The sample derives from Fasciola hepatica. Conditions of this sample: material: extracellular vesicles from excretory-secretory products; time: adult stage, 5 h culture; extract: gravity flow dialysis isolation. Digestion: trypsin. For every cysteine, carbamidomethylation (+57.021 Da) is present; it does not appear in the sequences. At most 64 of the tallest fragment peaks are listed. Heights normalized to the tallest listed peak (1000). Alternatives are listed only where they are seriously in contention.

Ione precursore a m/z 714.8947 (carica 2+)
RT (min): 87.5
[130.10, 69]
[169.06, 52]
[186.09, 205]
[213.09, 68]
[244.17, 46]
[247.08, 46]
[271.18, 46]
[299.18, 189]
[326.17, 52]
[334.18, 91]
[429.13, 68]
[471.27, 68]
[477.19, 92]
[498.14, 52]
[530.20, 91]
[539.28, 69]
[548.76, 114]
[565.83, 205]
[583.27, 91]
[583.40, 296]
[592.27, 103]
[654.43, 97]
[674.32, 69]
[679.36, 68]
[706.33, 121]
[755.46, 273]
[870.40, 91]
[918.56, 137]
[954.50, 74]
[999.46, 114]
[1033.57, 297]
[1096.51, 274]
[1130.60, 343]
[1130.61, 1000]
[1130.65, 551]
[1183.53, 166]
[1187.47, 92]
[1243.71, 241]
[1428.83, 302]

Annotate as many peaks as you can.
b2-NH3 = 169.06 | b2 = 186.09 | internal PD = 213.09 | b3 = 299.18 | internal LPD = 326.17 | y10²⁺ = 565.83 | y5 = 583.40 | y6 = 654.43 | b6 = 674.32 | y7 = 755.46 | y8 = 918.56 | y9 = 1033.57 | y10 = 1130.61 | y11 = 1243.71

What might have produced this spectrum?
GQLPDYTAPVVLR (very high, 99%)

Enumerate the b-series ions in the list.
b2, b3 and b6.